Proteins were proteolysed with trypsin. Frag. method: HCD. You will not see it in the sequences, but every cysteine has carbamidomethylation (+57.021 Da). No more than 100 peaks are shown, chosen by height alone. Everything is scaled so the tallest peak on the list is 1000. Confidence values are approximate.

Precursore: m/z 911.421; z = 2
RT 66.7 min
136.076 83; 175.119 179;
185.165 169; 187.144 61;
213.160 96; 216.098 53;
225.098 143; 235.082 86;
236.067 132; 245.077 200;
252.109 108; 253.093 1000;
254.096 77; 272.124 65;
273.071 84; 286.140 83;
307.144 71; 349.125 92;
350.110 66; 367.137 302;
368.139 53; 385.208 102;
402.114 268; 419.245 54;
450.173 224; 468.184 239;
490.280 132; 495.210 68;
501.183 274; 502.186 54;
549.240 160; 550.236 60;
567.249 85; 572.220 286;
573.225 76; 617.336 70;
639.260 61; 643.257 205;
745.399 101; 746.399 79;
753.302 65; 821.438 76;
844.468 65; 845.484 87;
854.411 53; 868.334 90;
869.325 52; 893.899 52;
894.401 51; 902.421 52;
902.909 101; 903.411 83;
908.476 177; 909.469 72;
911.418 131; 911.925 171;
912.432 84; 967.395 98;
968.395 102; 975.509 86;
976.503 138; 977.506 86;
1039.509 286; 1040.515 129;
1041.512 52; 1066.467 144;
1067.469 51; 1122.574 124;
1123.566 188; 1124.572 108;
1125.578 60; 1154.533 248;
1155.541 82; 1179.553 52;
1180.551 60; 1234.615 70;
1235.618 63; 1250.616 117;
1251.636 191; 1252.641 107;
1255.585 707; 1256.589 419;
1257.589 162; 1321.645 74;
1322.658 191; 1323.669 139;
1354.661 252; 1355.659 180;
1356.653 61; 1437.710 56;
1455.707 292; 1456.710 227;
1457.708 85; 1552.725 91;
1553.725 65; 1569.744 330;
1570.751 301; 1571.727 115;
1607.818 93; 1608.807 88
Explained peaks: [(175.119, "y1"), (216.098, "internal NT"), (225.098, "a2"), (235.082, "b2-H2O"), (252.109, "internal HN"), (253.093, "b2"), (254.096, "b2 13C"), (349.125, "b3-H2O"), (350.110, "b3-NH3"), (367.137, "b3"), (368.139, "b3 13C"), (419.245, "y3"), (450.173, "b4-H2O"), (468.184, "b4"), (490.280, "y4"), (549.240, "b5-H2O"), (567.249, "b5"), (821.438, "y7"), (902.421, "p-H2O 2+"), (902.909, "p-NH3 2+"), (903.411, "p-NH3 2+ 13C"), (908.476, "y8"), (911.418, "p 2+"), (911.925, "p 2+ 13C"), (912.432, "p 2+ 13C2"), (1039.509, "y9"), (1040.515, "y9 13C"), (1041.512, "y9 13C2"), (1154.533, "y10"), (1155.541, "y10 13C"), (1255.585, "y11"), (1256.589, "y11 13C"), (1257.589, "y11 13C2"), (1354.661, "y12"), (1355.659, "y12 13C"), (1356.653, "y12 13C2"), (1437.710, "y13-H2O"), (1455.707, "y13"), (1456.710, "y13 13C"), (1457.708, "y13 13C2"), (1552.725, "y14-NH3"), (1553.725, "y14-NH3 13C"), (1569.744, "y14"), (1570.751, "y14 13C")]
Possible peptides:
1. DHNTVTDMSSMIALMR (confidence 0.99)
Residues whose order the peaks leave open: D1-H2, S10-I12, L14-M15
Probably mixed in: IVGDLAQFMVQNNLTR, 2+, precursor 909.98. Ions: b2 213.160, b4 385.208, y5 617.336, y6 745.399, y7 844.468, y8 975.509, y9 1122.574